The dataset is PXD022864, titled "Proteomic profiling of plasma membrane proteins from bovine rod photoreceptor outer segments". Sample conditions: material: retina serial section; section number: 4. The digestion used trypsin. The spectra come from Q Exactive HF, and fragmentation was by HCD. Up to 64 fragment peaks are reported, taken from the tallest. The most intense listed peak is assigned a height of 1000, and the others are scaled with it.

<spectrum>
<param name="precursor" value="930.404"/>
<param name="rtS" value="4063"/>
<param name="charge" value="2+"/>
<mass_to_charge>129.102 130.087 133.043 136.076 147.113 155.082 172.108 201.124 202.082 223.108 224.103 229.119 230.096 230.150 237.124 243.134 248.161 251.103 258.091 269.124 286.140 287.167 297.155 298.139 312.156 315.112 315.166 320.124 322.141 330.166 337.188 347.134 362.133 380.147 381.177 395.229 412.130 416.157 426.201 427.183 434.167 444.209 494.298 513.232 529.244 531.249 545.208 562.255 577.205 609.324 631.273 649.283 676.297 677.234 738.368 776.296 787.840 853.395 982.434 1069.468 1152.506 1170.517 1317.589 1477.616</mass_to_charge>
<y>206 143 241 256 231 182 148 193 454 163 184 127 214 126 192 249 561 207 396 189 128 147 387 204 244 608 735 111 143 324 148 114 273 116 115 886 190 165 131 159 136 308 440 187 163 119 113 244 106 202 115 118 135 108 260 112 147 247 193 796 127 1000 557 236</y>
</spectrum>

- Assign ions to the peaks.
  147.113: y1 | 248.161: y2 | 395.229: y3 | 494.298: y4 | 609.324: y5 | 738.368: y6 | 853.395: y7 | 982.434: y8 | 1069.468: y9 | 1170.517: y10 | 1317.589: y11 | 1477.616: y12 | 787.840: y13^2 | 229.119: b2 | 286.140: b3 | 129.102: y1-18 | 130.087: y1-17 | 230.150: y2-18 | 1152.506: y10-18 | 201.124: a2 | 155.082: internal-GP | 230.096: internal-PC[Carbamidomethyl]-28 | 258.091: internal-PC[Carbamidomethyl] | 315.112: internal-GPC[Carbamidomethyl] | 133.043: C(cam) immonium

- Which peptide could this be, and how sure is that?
  LDGPC[Carbamidomethyl]FTSEDEDVFTK
Confidence in the match: 99%
Could also be: none close

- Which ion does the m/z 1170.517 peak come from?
  m/z 1170.517 is identified as y10, representing the last 10 residues (TSEDEDVFTK), charge 1+.